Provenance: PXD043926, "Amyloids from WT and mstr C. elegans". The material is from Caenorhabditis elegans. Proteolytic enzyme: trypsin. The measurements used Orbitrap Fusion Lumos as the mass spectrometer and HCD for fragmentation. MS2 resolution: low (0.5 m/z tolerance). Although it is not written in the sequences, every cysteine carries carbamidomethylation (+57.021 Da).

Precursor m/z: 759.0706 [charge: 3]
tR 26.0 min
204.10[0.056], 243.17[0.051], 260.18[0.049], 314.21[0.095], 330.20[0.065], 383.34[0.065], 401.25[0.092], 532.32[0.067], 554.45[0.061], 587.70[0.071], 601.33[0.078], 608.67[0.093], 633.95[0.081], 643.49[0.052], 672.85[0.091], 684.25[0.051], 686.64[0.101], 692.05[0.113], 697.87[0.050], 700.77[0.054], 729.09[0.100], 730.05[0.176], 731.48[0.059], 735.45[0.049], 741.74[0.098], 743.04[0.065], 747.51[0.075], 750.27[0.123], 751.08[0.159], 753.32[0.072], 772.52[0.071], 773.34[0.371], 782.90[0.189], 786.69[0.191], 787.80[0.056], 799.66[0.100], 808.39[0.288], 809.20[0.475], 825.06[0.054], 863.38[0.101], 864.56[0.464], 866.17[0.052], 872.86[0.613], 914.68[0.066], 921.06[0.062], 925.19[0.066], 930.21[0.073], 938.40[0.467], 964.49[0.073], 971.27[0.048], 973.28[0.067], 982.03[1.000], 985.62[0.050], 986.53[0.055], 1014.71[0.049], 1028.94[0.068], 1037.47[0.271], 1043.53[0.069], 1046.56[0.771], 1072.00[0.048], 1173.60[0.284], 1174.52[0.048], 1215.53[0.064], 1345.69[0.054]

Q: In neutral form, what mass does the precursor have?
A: Neutral mass = 3 × (m/z − 1.00728) = 2274.190 Da.

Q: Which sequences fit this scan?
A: ALESMQASLETEAKGKAELLR
Chance of being right: 0.99

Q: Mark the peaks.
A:
m/z 601.33: y5
m/z 786.69: y7
m/z 914.68: y8
m/z 985.62: y9
m/z 608.67: y11^2
m/z 773.34: y14^2
m/z 808.39: y15^2
m/z 872.86: y16^2
m/z 314.21: b3
m/z 532.32: b5
m/z 731.48: b7
m/z 799.66: y15-H2O^2
m/z 1043.53: b10-NH3
m/z 864.56: b17-H2O^2
m/z 401.25: y3 or b4
m/z 692.05: y19-H2O^3 or y19-NH3^3
m/z 938.40: y17^2 or b18^2
m/z 1037.47: y19-H2O^2 or y19-NH3^2
m/z 753.32: precursor-H2O^3
m/z 787.80: y7 iso1

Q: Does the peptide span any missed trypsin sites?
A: The sequence shows 2: after K14 and K16.

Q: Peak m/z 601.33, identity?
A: The peak at m/z 601.33 belongs to y5, i.e. the last 5 residues (AELLR), charge 1+.